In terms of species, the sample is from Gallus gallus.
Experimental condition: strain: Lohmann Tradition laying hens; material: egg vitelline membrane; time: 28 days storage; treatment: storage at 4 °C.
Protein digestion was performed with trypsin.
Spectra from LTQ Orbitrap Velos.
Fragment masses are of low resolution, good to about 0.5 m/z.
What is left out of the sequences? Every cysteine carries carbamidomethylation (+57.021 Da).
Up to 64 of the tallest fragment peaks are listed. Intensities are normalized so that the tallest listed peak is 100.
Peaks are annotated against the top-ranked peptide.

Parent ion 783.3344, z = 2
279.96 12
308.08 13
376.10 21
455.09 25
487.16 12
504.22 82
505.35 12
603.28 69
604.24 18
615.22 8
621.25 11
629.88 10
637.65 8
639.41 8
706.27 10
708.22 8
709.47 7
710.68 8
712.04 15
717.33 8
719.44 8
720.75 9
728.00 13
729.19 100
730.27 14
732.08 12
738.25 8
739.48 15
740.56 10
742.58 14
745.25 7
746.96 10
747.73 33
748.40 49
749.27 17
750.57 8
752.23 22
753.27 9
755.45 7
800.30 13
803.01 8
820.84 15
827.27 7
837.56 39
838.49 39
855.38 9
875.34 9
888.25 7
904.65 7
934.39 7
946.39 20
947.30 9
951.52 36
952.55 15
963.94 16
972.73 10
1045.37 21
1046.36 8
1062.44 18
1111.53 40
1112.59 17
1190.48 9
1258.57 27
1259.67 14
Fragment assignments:
376.10	y3+ +SNR
504.22	y4+ +Q
603.28	y5+ +V
837.56	y7+ +AY
951.52	y8+ +N
1111.53	y9+ +C
1258.57	y10+ +F
629.88	y10++
308.08	b2+ +CF
455.09	b3+ +F
615.22	b4+ +C
729.19	b5+ +N
800.30	b6+ +A
1062.44	b8+ +YV
1190.48	b9+ +Q
934.39	y8-NH3+
946.39	b7-NH3+
1045.37	b8-NH3+
505.35	y4+ 13C
604.24	y5+ 13C
730.27	b5+ 13C
947.30	b7-NH3+ 13C
952.55	y8+ 13C
1046.36	b8-NH3+ 13C
1112.59	y9+ 13C
1259.67	y10+ 13C
Call: CFFCNAYVQSNR
Reliability: 99%
Mods: only the fixed ones | Formula: C67H96N20O20S2 | Intensity explained: 58% | Bond coverage: 8 of 11 | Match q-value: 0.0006 | Protein match: Ovoinhibitor (SPINK5, P10184) | Position in protein: 496-507 | Neutral mass: 1564.654 Da